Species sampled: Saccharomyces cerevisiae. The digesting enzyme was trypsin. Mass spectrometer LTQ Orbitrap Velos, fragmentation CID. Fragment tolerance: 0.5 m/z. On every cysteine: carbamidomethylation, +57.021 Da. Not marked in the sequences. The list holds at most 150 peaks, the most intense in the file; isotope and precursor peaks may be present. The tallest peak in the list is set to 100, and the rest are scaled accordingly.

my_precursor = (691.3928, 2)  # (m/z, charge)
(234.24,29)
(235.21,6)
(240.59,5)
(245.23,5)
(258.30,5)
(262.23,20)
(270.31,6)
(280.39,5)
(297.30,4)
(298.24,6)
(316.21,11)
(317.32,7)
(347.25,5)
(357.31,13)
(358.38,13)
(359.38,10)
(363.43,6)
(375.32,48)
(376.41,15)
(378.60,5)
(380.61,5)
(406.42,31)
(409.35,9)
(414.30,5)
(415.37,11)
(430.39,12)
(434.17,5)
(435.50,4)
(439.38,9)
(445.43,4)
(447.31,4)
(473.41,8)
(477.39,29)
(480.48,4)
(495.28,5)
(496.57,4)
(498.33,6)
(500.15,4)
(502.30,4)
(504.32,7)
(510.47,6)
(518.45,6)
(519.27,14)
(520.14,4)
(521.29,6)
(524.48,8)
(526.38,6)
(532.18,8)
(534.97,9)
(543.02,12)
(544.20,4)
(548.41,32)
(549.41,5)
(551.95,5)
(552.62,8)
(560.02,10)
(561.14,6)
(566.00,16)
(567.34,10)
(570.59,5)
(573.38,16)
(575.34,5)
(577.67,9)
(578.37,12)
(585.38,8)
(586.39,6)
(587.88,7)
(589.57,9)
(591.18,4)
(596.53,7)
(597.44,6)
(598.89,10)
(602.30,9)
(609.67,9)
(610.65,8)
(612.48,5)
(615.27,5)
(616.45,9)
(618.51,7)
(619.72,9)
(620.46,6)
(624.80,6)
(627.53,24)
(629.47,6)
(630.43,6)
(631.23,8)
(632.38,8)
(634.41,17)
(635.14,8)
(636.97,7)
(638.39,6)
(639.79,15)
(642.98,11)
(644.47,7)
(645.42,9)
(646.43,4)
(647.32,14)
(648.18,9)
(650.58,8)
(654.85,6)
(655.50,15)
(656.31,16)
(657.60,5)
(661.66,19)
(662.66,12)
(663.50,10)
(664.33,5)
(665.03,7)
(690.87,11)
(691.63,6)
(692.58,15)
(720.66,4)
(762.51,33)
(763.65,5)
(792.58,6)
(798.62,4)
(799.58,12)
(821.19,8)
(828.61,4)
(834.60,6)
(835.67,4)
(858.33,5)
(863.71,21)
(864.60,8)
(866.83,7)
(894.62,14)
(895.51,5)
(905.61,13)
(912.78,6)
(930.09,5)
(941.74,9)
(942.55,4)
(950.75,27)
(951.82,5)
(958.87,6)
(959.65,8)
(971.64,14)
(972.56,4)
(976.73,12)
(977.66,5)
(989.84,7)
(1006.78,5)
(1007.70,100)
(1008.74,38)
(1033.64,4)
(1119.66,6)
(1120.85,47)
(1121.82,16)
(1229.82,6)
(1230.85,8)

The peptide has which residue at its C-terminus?
Residue: lysine (K).

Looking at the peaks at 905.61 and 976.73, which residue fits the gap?
A gap of 71.12 fits alanine (A), residue mass 71.04.

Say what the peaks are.
1007.70 (y11); 375.32 (b3); 1120.85 (y12); 1008.74 (y11+i); 762.51 (y8); 548.41 (y6); 406.42 (y4); 477.39 (y5); 234.24 (a2 or y2-18); 950.75 (y10); 863.71 (y9); 262.23 (b2); 661.66 (y7); 1121.82 (y12+i); 376.41 (b3+i); 519.27 (b5); 357.31 (b3-18); 905.61 (b9); 976.73 (b10); 415.37 (b4-17); 602.30 (b6-18); 864.60 (y9+i); 959.65 (b10-17); 834.60 (b8); 1229.82 (b13); 620.46 (b6); 549.41 (y6+i); 245.23 (b2-17); 347.25 (a3); 763.65 (y8+i); 951.82 (y10+i); 977.66 (b10+i); 414.30 (b4-18); 1033.64 (b11); 520.14 (b5+i); 502.30 (b5-17)

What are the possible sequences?
NFLGSTTLAAGPVK(+6) (confidence 99%)

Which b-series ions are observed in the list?
b2, b3, b5, b6, b8, b9, b10, b11 and b13.

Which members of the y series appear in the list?
y4, y5, y6, y7, y8, y9, y10, y11 and y12.

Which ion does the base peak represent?
m/z 1007.70 is y11: the last 11 residues (GSTTLAAGPVK), charge 1+.

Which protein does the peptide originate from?
D-arabinono-1,4-lactone oxidase (ALO1, P54783), residues 452 to 465.